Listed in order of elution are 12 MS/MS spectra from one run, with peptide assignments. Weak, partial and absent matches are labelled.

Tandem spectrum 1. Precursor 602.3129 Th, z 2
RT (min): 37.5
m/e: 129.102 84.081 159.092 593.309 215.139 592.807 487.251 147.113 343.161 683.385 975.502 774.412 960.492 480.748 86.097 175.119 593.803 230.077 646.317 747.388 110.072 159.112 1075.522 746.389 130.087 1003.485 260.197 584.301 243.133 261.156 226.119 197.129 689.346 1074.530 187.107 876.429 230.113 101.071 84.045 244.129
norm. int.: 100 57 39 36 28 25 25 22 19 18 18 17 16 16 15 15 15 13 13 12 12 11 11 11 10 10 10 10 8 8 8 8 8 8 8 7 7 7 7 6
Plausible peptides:
- ELWKQEQNK as its M+1 isotope: 0.99
Modified residues: none | Organism: Homo sapiens | Residues whose order the peaks leave open: E1-L2, Q5-Q7
Fragment annotation:
y1 147.113
y2 261.156
y5 646.317
y6 774.412
y7 960.492
y7^2+ 480.748
b2 243.133
y1-H2O 129.102
y1-NH3 130.087
y2-NH3 244.129
a2 215.139
precursor-H2O^2+ 592.807
imm(E-H2O) 84.045
imm(K-NH3) 84.081
imm(L/I) 86.097
imm(Q) 101.071
imm(W) 159.092
precursor-H2O^2+ iso1 593.309

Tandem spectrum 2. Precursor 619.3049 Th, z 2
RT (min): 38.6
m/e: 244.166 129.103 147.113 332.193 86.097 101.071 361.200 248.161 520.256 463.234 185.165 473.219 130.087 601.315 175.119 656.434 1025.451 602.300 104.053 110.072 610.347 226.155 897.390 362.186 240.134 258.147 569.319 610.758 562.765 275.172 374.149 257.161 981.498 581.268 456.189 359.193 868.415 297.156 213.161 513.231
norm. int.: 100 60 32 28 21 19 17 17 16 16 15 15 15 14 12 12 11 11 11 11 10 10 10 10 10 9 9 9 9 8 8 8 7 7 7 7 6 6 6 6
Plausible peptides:
- IVQAEGEAEAAK with a sodium ion in place of a proton (+21.982 Da) (unlocalised): 0.40
Fragment annotation:
y1 147.113
y9 897.390
y10 1025.451
y10^2+ 513.231
y11^2+ 562.765
b2 213.161
y1-H2O 129.103
y1-NH3 130.087
a2 185.165
imm(L/I) 86.097
imm(Q) 101.071

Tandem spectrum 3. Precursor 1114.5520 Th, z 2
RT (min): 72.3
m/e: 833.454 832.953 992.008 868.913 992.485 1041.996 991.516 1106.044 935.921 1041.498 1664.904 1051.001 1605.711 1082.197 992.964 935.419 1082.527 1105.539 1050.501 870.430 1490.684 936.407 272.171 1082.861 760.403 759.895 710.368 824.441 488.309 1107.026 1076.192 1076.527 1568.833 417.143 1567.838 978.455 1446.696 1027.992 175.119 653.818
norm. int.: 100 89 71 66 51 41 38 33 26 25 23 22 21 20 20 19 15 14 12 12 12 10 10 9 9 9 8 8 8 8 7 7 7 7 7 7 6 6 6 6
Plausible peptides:
- MDSTEPPYSQKR[Dimethyl]YEEIVK: 0.20
- MDSTEPPYSQK[Dimethyl]RYEEIVK: 0.20
Positional isomers that this scan does not fully resolve.
Fragment annotation (first sequence):
y4 488.309
y12 1567.838
y13 1664.904
y13^2+ 832.953
y16^2+ 991.516
b15^2+ 935.419
b17^2+ 1041.498
y13-NH3^2+ 824.441
b4-H2O 417.143
precursor-H2O^2+ 1105.539
precursor-NH3^2+ 1106.044
y13^2+ iso1 833.454
b15^2+ iso1 935.921
b17^2+ iso1 1041.996
y12 iso1 1568.833

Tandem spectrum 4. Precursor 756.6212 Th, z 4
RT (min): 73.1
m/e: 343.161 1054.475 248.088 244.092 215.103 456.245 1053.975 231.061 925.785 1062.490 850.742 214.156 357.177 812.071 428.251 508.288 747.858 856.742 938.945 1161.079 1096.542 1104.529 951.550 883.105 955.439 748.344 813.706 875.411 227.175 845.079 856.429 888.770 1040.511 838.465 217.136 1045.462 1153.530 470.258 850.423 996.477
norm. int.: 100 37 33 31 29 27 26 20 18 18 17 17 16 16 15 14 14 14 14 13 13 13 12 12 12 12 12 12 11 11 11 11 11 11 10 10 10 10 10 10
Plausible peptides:
- VDQIIMAKPAGGPKPPSGKKDWDDDQND as its M+1 isotope: 0.60
Fragment annotation:
y2 248.088
y20^2+ 1062.490
b2 215.103
b3 343.161
b4 456.245
b25^3+ 883.105
y2-NH3 231.061
y20-NH3^2+ 1053.975
y22-NH3^2+ 1153.530
a4 428.251
internal-II 227.175
internal-DQ 244.092
internal-DQI 357.177
internal-DQII 470.258
internal-PAGGPK 508.288
y20-NH3^2+ iso1 1054.475

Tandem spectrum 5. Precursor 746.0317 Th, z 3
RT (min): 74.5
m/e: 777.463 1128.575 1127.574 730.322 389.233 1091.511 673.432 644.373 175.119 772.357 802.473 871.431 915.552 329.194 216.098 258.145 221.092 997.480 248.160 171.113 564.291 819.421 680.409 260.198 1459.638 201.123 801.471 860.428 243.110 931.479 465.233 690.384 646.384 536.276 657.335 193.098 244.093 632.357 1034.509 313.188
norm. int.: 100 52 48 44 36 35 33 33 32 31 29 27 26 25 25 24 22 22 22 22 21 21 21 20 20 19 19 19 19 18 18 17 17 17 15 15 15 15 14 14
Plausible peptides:
- IGSMSSVTSNKETDPPPPLTR and a sodium ion in place of a proton (+21.982 Da), position not fixed by the fragments: 0.40
Fragment annotation:
y1 175.119
y6 680.409
y7 777.463
y7^2+ 389.233
b2 171.113
b3 258.145
b14 1459.638
b14^2+ 730.322

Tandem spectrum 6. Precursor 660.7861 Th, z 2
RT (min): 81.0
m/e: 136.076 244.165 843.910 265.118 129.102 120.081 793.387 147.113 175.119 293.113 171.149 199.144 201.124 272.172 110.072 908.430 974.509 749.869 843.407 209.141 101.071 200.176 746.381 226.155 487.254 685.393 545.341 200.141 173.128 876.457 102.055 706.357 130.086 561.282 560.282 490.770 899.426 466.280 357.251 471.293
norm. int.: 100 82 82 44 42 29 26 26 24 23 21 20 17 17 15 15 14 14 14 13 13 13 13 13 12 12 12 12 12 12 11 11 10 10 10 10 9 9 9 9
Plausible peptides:
- AEGPEVDVNLPK with an iron(III) ion in place of three protons (+52.911 Da); the site is not settled: 0.40
Fragment annotation:
y1 147.113
y2 244.165
y3 357.251
y4 471.293
y6 685.393
y1-H2O 129.102
y1-NH3 130.086
y2-H2O 226.155
imm(E) 102.055

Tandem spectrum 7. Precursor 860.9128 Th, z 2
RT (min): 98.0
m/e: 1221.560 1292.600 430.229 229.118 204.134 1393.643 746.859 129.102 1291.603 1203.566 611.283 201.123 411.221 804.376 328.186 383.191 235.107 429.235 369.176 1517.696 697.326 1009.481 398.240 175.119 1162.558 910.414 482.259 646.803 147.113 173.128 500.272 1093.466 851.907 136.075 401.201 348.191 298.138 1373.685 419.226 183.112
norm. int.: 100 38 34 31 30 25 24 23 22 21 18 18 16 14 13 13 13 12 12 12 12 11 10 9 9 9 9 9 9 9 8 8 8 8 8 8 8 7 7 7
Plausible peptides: no peptide assigned

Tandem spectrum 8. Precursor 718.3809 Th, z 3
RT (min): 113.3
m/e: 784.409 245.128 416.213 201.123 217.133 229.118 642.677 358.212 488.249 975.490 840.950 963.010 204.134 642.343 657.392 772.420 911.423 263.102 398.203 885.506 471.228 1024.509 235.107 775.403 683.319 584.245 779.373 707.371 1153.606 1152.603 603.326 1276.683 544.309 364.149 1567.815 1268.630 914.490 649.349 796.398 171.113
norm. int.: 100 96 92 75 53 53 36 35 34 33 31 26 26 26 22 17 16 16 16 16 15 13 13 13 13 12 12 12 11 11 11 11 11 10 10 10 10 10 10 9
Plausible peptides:
- VEPFLPGHYEVLDLKPN[Deamidated]GK: 0.98
Modified residues: deamidation on N17 | Residues whose order the peaks leave open: V1-E2, P6-G7, Y9-V11, P16-N17, G18-K19
Fragment annotation:
y2 204.134
y4 416.213
y5 544.309
y6 657.392
y7 772.420
y8 885.506
y11 1276.683
y12^2+ 707.371
y14 1567.815
y14^2+ 784.409
y15^2+ 840.950
y16^2+ 914.490
y17^2+ 963.010
y17^3+ 642.343
b2 229.118
b11 1268.630
y4-H2O 398.203
y14-H2O^2+ 775.403
a2 201.123
internal-PF-CO 217.133
internal-PF 245.128
internal-PFL 358.212
internal-PGHYE 584.245
internal-PFLPGH 649.349
internal-PGHYEV 683.319
y17^3+ iso1 642.677

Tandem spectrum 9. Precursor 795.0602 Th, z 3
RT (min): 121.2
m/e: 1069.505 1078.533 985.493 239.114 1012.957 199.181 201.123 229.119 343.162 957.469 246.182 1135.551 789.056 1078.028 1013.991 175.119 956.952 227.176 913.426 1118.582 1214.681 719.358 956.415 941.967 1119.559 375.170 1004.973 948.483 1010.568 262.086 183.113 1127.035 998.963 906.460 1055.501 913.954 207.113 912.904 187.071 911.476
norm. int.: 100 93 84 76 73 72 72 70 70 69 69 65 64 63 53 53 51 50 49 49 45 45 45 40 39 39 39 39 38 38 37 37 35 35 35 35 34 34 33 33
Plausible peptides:
- LDNASAFQGAVISPHYDSLLVK with a calcium ion in place of two protons (+37.947 Da) (unlocalised): 0.40
Fragment annotation:
y2 246.182
y16^2+ 906.460
y17^2+ 941.967
y18^2+ 985.493
y20^2+ 1078.028
y21^2+ 1135.551
b2 229.119
b3 343.162
b17^2+ 912.904
b18^2+ 956.415
b19^2+ 1012.957
b20^2+ 1069.505
y21-NH3^2+ 1127.035
a2 201.123
precursor-H2O^3+ 789.056
internal-LL-CO 199.181
internal-LL 227.176
y20^2+ iso1 1078.533

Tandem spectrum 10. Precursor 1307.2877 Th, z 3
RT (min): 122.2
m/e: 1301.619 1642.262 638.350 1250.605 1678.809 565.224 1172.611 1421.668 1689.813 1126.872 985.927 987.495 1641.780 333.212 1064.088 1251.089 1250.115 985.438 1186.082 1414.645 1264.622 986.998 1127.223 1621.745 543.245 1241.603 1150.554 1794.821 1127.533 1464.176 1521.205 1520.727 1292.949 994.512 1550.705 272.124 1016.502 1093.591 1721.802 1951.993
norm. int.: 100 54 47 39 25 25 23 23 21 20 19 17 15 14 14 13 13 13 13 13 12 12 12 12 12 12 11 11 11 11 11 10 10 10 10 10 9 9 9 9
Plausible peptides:
- EAAAAEPPRENGLDEAGPGDETTGQEVIVIQDTGFSVK with a sodium ion in place of a proton (+21.982 Da) (unlocalised): 0.40
Fragment annotation:
y3 333.212
y6 638.350
y9 994.512
y10 1093.591
y18^2+ 986.998
y24^2+ 1250.115
b3 272.124
b6 543.245
b14 1421.668
b15 1550.705
b16 1621.745
b32^2+ 1641.780
y24-NH3^2+ 1241.603
precursor-NH3^3+ 1301.619
y18^2+ iso1 987.495

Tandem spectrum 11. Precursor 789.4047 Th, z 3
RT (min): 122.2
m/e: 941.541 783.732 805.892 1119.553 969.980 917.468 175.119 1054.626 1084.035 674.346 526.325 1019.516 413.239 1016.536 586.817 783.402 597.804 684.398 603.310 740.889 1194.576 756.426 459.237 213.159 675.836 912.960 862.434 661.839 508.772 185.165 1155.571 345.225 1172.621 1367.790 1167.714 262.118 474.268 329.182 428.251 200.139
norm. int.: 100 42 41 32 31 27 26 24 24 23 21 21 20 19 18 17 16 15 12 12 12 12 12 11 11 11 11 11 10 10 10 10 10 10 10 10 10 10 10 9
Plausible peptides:
- KAEVNTIPGFDGVVKDAEEAVR and a sodium ion in place of a proton (+21.982 Da), position not fixed by the fragments: 0.90
Organism: Homo sapiens
Fragment annotation:
y1 175.119
y3 345.225
y4 474.268
y5 603.310
y6 674.346
y8 917.468
y8^2+ 459.237
y9 1016.536
y9^2+ 508.772
y11 1172.621
y11^2+ 586.817
y15^2+ 805.892
y16^2+ 862.434
y17^2+ 912.960
y18^2+ 969.980
y19^2+ 1019.516
y20^2+ 1084.035
y21^2+ 1119.553
b2 200.139
b3 329.182
b4 428.251
b7 756.426
b11 1194.576
b13^2+ 675.836
precursor-H2O^3+ 783.402
precursor-NH3^3+ 783.732

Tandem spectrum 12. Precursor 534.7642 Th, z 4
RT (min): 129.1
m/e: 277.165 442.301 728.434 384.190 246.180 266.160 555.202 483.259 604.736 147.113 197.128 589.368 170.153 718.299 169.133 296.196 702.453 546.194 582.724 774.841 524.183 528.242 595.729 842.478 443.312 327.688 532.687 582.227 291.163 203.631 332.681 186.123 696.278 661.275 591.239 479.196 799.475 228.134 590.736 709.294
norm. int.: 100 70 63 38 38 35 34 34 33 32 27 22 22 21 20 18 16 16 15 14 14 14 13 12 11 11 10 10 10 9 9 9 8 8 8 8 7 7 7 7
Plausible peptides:
- HKPAFTEEDVLNIFPVVK + an iron(III) ion in place of three protons (+52.911 Da) (site open): 0.40
Fragment annotation:
y1 147.113
y2 246.180
y4 442.301
y5 589.368
y6 702.453
b2 266.160
b5^2+ 291.163
y7-NH3 799.475
b6-H2O^2+ 332.681
internal-PVV 296.196

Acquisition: The study's record names Homo sapiens and Mus musculus. The proteins underwent trypsin digestion. Mass spectrometer used: Q Exactive.